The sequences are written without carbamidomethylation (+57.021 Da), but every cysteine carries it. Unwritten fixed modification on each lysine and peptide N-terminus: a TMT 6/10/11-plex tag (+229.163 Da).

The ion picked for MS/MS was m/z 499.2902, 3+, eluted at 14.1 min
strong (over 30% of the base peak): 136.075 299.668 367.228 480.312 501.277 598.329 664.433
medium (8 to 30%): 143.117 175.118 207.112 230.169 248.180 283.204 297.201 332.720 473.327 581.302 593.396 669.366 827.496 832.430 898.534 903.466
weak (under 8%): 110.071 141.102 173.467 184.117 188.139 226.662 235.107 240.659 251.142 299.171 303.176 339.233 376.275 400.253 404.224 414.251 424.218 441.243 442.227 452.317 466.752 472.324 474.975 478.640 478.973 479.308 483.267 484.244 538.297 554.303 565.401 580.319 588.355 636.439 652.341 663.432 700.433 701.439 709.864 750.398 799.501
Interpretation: HIIAYAPPTQR
Probability: 99%
Mods: only the fixed ones; Mass error: -1.5 ppm; Bond coverage: 10 of 10; From protein: MMS19 nucleotide excision repair protein (CTHT_0009200, G0S092); Organism: Chaetomium thermophilum; Precursor neutral mass: 1494.849 Da; Order taken from the database: none
Ion assignments: 175.118 is y_1 +R, 303.176 is y_2 +Q, 404.224 is y_3 +T, 501.277 is y_4 +P, 251.142 is y_4 2+, 598.329 is y_5 +P, 299.668 is y_5 2+, 669.366 is y_6 +A, 832.430 is y_7 +Y, 903.466 is y_8 +A, 367.228 is b_1 +H, 184.117 is b_1 2+, 480.312 is b_2 +I, 240.659 is b_2 2+, 593.396 is b_3 +I, 297.201 is b_3 2+, 664.433 is b_4 +A, 332.720 is b_4 2+, 827.496 is b_5 +Y, 414.251 is b_5 2+, 898.534 is b_6 +A, 483.267 is y_4-H2O, 580.319 is y_5-H2O, 581.302 is y_5-NH3, 652.341 is y_6-NH3, 339.233 is a_1, 452.317 is a_2, 565.401 is a_3, 636.439 is a_4, 799.501 is a_5, 207.112 is internal AY-CO, 235.107 is internal AY, 424.218 is internal PPTQ, 110.071 is H immonium, 136.075 is Y immonium, 230.169 is whole tag

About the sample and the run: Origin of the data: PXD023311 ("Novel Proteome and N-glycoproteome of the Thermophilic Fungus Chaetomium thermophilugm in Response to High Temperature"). Organism(s): Thermochaetoides thermophila. Sample details: strain: CGMCC 3.17990; material: mycelium; medium: CCM medium; time: 3 days growth; temperature: 30, 50 and 55 °C mixed in one TMT set; fraction: 11. For digestion, trypsin was used. Setup: Q Exactive Plus, HCD.